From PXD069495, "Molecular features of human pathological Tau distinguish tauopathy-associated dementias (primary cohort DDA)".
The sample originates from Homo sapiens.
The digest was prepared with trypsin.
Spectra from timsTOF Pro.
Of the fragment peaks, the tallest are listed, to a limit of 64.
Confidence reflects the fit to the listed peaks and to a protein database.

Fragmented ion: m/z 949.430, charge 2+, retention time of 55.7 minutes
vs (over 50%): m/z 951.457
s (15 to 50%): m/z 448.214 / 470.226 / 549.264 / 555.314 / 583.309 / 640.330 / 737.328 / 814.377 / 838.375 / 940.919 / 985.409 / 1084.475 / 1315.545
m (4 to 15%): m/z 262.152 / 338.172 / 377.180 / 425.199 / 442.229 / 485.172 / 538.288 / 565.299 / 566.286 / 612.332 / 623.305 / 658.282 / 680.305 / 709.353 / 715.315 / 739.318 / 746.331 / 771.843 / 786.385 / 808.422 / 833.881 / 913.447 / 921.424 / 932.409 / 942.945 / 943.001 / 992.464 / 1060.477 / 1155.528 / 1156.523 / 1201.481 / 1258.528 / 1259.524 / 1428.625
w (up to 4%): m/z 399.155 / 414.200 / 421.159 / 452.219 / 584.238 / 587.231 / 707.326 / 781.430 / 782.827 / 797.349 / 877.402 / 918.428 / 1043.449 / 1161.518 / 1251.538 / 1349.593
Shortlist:
- (+27.99)-ITENIGC(+71.04)VMTGMTADSR [0.30]
- something unlisted [0.70]
Precursor neutral mass: 1896.845 Da
What each peak is: 262.152 (y2+ +SR), 377.180 (y3+ +D), 448.214 (y4+ +A), 549.264 (y5+ +T), 680.305 (y6+ +M), 737.328 (y7+ +G), 838.375 (y8+ +T), 1060.477 (b9+), 1161.518 (b10+ +T), 1349.593 (b12+ +GM), 1043.449 (b9-NH3+), 940.919 (prec-NH3++)